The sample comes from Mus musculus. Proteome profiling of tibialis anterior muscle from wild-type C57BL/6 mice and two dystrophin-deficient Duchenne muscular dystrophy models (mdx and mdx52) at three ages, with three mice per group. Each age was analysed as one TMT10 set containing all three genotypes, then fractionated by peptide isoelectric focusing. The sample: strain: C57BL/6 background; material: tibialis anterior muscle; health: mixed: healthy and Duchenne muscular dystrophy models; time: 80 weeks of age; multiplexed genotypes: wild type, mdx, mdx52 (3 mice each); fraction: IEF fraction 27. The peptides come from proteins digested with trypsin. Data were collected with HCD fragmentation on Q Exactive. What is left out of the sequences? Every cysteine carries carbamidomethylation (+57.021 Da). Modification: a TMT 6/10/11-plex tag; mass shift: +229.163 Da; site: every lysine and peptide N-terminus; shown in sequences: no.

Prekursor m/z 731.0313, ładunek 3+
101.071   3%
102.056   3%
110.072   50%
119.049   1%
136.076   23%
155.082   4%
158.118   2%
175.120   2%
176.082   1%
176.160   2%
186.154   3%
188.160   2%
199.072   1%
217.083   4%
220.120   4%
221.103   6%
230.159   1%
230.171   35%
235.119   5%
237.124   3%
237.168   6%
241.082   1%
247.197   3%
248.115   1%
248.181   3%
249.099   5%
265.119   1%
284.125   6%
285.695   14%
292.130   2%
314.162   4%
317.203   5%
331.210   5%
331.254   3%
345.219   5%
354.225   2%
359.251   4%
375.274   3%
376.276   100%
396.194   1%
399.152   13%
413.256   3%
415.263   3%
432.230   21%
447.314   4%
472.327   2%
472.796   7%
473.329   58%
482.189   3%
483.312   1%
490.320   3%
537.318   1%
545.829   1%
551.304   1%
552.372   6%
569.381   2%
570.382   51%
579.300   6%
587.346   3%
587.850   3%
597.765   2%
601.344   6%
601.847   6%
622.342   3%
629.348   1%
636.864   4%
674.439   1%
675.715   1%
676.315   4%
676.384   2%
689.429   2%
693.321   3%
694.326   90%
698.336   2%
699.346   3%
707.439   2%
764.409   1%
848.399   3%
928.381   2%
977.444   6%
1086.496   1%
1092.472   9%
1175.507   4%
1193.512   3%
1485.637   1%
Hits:
- SDFDPGQ(deam)DTYQHPPK [almost certain]
PTMs: deamidation on Q7
Chemical formula: C92[13C]8H145N21[15N]2O32
Mass error: +3.9 ppm
Share of listed intensity explained: 80%
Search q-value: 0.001
Taxon: Mus musculus
Precursor neutral mass: 2190.072 Da
Explained peaks: imm Q (101.071), imm H (110.072), imm Y (136.076), internal PG (155.082), internal DT-H2O (199.072), internal DT (217.083), tag ion (230.171), internal HP (235.119), internal TY-CO (237.124), y2++ (237.168), internal TY (265.119), internal PGQ(deam) (284.125), y3++ (285.695), internal YQ (292.130), b1+ (317.203), y4++ (354.225), y1-NH3+ (359.251), y1+ (376.276), internal DPGQ(deam) (399.152), b2+ (432.230), y2+ (473.329), a3+ (551.304), y3-H2O+ (552.372), y3+ (570.382), b3+ (579.300), b4-H2O+ (676.315), y4-H2O+ (689.429), b4+ (694.326), y4+ (707.439), b6+ (848.399), b7+ (977.444), b8+ (1092.472), b9-H2O+ (1175.507), b9+ (1193.512)